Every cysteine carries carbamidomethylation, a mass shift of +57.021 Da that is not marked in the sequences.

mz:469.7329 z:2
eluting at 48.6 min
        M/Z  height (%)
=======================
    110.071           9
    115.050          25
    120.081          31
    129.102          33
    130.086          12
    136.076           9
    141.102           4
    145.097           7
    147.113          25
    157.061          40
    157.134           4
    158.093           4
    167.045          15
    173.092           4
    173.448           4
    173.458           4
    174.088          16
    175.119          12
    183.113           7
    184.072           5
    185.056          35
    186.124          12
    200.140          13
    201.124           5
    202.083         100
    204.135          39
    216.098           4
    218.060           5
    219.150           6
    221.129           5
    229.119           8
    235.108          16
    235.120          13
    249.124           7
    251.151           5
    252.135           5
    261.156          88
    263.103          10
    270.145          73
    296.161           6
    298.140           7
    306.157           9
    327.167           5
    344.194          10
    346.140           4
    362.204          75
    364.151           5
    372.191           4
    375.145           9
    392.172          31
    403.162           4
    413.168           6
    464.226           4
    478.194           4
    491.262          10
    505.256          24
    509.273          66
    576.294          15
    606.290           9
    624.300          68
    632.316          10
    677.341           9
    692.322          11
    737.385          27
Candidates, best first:
#1 SNIDFTGGK, probability 99%
Elemental formula: C40H63N11O15; Theoretical neutral mass: 937.4505 Da; Intensity explained: 67%; Bond coverage: 7 of 8; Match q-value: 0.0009; Protein's organism: Fusobacterium nucleatum; Neutral mass: 937.451 Da; Residues whose order the peaks leave open: S1-N2
Fragment annotation:
int. GG	115.05
immonium F	120.08
y1-H2O	129.10
y1-NH3	130.09
y1	147.11
y4-NH3++	173.09
a2	174.09
b2-H2O	184.07
b2-NH3	185.06
y2-H2O	186.12
int. ID-CO	201.12
b2	202.08
y2	204.14
int. TGG	216.10
int. FT-CO	221.13
int. ID	229.12
int. DF-CO	235.11
int. FT	249.12
y3	261.16
int. DF	263.10
b3-NH3	298.14
y4-H2O	344.19
int. DFT-H2O	346.14
y4	362.20
int. DFT	364.15
b4-NH3	413.17
y5-H2O	491.26
y5	509.27
y6-H2O	606.29
y6	624.30
y7	737.39

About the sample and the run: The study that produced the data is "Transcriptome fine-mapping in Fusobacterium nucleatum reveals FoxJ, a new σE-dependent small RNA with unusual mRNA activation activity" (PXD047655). The sample was prepared from Fusobacterium nucleatum subsp. nucleatum ATCC 23726. The sample: strain: ATCC 23726; material: cells; genome: NZ_CP028109.1. The digestion used trypsin. MS instrument: Orbitrap Fusion | fragmentation: HCD.